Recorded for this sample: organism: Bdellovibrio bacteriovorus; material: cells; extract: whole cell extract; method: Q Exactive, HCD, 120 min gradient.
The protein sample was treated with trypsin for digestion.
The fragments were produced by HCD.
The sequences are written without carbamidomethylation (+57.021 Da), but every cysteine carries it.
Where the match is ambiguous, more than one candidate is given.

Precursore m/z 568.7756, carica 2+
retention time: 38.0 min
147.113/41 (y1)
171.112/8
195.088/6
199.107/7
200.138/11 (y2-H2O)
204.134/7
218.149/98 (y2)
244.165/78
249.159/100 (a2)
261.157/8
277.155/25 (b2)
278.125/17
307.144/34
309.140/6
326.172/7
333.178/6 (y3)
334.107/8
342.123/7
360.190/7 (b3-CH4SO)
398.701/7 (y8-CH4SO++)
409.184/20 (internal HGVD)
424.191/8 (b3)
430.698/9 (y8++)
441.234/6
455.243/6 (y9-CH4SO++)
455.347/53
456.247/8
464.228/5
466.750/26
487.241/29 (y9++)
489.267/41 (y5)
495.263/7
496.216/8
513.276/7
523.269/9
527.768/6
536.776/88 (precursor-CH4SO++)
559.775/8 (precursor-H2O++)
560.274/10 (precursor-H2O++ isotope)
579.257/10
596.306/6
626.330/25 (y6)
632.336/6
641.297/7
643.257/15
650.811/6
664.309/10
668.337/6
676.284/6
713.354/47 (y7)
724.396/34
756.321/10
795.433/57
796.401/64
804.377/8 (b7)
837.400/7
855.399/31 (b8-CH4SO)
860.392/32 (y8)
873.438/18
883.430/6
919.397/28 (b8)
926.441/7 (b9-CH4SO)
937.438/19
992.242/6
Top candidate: YLM[+15.9949]SHGVDAK
Confidence in the match: 0.99
Molecular formula: C49H77N13O16S | Calculated monoisotopic mass: 1135.5332 Da | Precursor error: +3.0 ppm | Share of listed intensity explained: 53% | Bonds covered: 8 of 9 | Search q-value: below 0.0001